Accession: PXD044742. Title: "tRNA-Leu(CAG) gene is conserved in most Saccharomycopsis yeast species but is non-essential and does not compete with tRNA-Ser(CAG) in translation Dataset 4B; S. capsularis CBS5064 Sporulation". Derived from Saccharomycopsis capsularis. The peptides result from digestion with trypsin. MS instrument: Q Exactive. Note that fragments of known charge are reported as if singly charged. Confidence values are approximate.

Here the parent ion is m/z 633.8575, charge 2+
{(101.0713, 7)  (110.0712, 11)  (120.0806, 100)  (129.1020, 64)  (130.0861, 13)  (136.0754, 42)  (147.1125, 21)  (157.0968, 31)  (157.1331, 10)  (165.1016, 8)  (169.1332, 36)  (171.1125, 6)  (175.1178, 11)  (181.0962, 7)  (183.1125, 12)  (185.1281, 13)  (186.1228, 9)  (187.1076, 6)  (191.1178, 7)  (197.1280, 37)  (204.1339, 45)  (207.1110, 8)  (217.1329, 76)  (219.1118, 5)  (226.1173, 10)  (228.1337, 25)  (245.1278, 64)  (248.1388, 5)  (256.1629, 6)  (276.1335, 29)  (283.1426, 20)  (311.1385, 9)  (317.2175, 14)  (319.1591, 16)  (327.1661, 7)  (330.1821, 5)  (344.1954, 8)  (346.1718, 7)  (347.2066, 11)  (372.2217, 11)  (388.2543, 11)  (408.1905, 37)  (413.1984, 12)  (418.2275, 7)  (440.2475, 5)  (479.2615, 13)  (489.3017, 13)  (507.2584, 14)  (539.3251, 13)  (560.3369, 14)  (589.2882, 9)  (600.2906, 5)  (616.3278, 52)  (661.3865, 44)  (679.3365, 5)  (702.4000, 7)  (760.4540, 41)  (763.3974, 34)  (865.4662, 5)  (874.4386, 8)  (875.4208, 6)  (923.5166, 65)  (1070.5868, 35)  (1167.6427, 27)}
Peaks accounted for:
120.08: imm. F
129.10: y1-H2O
130.09: y1-NH3
136.08: imm. Y
147.11: y1
157.13: int(AL-CO)
169.13: a2
171.11: int(LG)
185.13: int(AL)
186.12: y2-H2O
187.11: y2-NH3
197.13: b2
204.13: y2
217.13: int(PF-CO)
245.13: int(PF)
283.14: int(FY-CO)
311.14: int(FY)
317.22: y3
344.20: b3
372.22: y8-NH3²⁺
388.25: y4
408.19: int(PFY)
479.26: a4
489.30: y5
507.26: b4
560.34: y6
661.39: y7
760.45: y8
923.52: y9
1070.59: y10
1167.64: y11
Hits:
#1 VPFYVTATALGK (confidence 0.99)
Share of listed intensity explained: 70%; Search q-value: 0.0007; Specificity: one end was not made by the enzyme